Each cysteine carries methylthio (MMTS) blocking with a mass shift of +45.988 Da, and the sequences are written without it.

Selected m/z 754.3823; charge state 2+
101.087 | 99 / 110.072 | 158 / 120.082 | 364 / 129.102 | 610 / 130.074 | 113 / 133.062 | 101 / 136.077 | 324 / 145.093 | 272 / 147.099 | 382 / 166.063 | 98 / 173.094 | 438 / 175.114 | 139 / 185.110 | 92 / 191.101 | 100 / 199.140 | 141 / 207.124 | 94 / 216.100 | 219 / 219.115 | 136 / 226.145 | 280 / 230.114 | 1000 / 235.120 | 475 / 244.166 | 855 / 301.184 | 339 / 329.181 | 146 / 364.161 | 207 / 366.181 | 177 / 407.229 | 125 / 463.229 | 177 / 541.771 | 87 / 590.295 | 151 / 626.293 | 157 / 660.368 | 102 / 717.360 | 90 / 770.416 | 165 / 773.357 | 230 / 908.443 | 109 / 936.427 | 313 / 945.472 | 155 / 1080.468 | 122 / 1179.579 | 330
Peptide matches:
#1 TAGVPHEVYFYPK (0.99)
Formula: C73H102N16O19; Monoisotopic mass: 1506.7507 Da; Intensity explained: 64%; Bonds covered: 8 of 12; From protein: Dienelactone hydrolase domain-containing protein (KY290_026937, A0ABQ7UZZ1); Measured neutral mass: 1506.750 Da; Residues whose order the peaks leave open: T1-A2, E7-V8, Y9-F10, P12-K13
Identified fragments:
101.087 | 99 unassigned / 110.072 | 158 immonium H / 120.082 | 364 immonium F / 129.102 | 610 y1-H2O / 130.074 | 113 unassigned / 133.062 | 101 unassigned / 136.077 | 324 immonium Y / 145.093 | 272 unassigned / 147.099 | 382 unassigned / 166.063 | 98 unassigned / 173.094 | 438 b2 / 175.114 | 139 unassigned / 185.110 | 92 unassigned / 191.101 | 100 unassigned / 199.140 | 141 unassigned / 207.124 | 94 PH-CO internal / 216.100 | 219 unassigned / 219.115 | 136 unassigned / 226.145 | 280 unassigned / 230.114 | 1000 b3 / 235.120 | 475 PH internal / 244.166 | 855 y2 / 301.184 | 339 unassigned / 329.181 | 146 b4 / 364.161 | 207 PHE internal / 366.181 | 177 unassigned / 407.229 | 125 y3 / 463.229 | 177 VPHE internal / 541.771 | 87 y8²⁺ / 590.295 | 151 y9²⁺ / 626.293 | 157 PHEVY internal / 660.368 | 102 unassigned / 717.360 | 90 y5 / 770.416 | 165 unassigned / 773.357 | 230 PHEVYF internal / 908.443 | 109 unassigned / 936.427 | 313 unassigned / 945.472 | 155 y7 / 1080.468 | 122 unassigned / 1179.579 | 330 y9

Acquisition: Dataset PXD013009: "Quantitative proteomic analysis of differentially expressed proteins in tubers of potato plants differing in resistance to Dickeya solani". Sample organism: Solanum tuberosum. The peptides come from proteins digested with trypsin. Instrument: Q Exactive.